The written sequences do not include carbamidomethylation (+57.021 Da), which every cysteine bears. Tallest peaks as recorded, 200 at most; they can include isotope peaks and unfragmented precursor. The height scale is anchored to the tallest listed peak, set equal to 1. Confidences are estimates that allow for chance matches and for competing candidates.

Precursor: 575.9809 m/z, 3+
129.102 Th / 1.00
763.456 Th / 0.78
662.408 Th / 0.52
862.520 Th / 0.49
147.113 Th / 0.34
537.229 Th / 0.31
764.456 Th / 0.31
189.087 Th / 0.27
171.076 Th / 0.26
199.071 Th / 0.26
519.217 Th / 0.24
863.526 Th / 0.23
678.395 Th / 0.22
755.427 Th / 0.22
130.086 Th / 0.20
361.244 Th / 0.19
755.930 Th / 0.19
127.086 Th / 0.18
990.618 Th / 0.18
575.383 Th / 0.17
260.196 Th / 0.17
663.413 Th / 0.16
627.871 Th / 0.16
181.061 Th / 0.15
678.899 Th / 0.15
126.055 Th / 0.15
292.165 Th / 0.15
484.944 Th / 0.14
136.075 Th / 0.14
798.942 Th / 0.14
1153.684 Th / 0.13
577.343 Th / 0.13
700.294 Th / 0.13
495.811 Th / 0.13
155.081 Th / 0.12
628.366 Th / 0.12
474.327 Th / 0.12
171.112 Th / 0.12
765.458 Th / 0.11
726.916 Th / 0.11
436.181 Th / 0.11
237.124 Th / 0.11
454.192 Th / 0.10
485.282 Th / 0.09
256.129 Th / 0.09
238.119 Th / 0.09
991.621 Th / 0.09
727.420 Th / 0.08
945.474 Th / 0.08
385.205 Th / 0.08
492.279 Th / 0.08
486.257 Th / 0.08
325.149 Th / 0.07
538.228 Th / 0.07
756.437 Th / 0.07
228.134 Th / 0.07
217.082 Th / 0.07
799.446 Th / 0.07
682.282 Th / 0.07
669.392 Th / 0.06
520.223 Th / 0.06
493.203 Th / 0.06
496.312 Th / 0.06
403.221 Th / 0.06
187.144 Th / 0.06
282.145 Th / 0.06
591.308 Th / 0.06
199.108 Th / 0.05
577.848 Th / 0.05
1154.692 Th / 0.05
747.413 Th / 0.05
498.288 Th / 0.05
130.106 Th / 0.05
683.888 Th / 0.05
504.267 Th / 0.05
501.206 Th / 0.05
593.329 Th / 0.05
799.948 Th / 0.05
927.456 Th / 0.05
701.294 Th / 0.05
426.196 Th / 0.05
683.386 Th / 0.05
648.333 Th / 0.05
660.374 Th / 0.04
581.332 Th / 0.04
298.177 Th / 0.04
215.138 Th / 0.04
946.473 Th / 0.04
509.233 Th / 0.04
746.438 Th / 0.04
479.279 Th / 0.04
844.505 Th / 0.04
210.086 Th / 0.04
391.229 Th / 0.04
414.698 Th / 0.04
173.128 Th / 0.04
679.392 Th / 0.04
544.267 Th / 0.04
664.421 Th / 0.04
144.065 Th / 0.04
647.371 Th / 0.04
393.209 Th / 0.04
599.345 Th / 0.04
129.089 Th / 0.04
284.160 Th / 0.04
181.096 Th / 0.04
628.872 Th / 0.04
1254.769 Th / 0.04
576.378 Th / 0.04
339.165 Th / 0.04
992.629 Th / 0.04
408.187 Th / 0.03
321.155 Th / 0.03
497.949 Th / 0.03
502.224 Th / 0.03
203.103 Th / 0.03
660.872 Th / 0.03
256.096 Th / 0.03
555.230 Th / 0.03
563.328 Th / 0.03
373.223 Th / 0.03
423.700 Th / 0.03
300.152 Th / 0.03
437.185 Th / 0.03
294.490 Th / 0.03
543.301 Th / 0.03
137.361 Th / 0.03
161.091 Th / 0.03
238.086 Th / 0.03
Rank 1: ESGPTTYKVTSTLTIK (confidence 99%)
Modified residues: none
Formula: C76H128N18O27
Theoretical neutral mass: 1724.9196 Da
Precursor error: +0.7 ppm
Share of listed intensity explained: 69%
Order not shown by the fragments: S11-T12
Labelled peaks:
- 147.113: y1
- 260.196: y2
- 361.244: y3
- 474.327: y4
- 662.408: y6
- 763.456: y7
- 862.520: y8
- 990.618: y9
- 495.811: y9(2+)
- 1153.684: y10
- 627.871: y11(2+)
- 678.395: y12(2+)
- 726.916: y13(2+)
- 484.944: y13(3+)
- 755.427: y14(2+)
- 798.942: y15(2+)
- 217.082: b2
- 129.102: y1-H2O
- 130.086: y1-NH3
- 746.438: y7-NH3
- 373.223: y7-H2O(2+)
- 844.505: y8-H2O
- 669.392: y12-H2O(2+)
- 199.071: b2-H2O
- 256.096: b3-H2O
- 454.192: b5-H2O
- 423.700: b8-H2O(2+)
- 945.474: b9-H2O
- 189.087: a2
- 127.086: internal-GP-CO
- 155.081: internal-GP
- 171.112: internal-PT-CO
- 181.096: internal-PT-H2O
- 187.144: internal-TL-CO
- 199.108: internal-PT
- 203.103: internal-TT
- 215.138: internal-TL
- 238.119: internal-GPT-H2O
- 256.129: internal-GPT
- 282.145: internal-PTT-H2O
- 292.165: internal-YK
- 300.152: internal-PTT
- 403.221: internal-TSTL
- 492.279: internal-TYKV
- 136.075: imm. Y
- 130.106: y1-H2O iso1
- 485.282: y13(3+) iso1
- 496.312: y9(2+) iso1
- 663.413: y6 iso1
- 664.421: y6 iso2
- 678.899: y12(2+) iso1
- 727.420: y13(2+) iso1
- 755.930: y14(2+) iso1
- 756.437: y14(2+) iso2
- 764.456: y7 iso1
- 765.458: y7 iso2
- 799.446: y15(2+) iso1
- 799.948: y15(2+) iso2
- 863.526: y8 iso1
- 946.473: b9-H2O iso1
- 991.621: y9 iso1
- 992.629: y9 iso2
- 1154.692: y10 iso1

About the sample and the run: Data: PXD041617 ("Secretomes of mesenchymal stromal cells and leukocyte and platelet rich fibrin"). The sample analysed here came from Homo sapiens. The study compares the secreted proteome of human bone marrow mesenchymal stromal cells with that of leukocyte- and platelet-rich fibrin, an established growth-factor therapy, in the context of wound healing and regeneration. Conditioned media from three donors per group were analysed by label-free quantitative proteomics, with an additional pooled sample per group. Sample conditions: material: L-PRF conditioned medium; extract: conditioned medium, 3 kDa ultrafiltration. Protease for the digest: trypsin. The instrument was LTQ Orbitrap Elite, and the fragmentation method was HCD.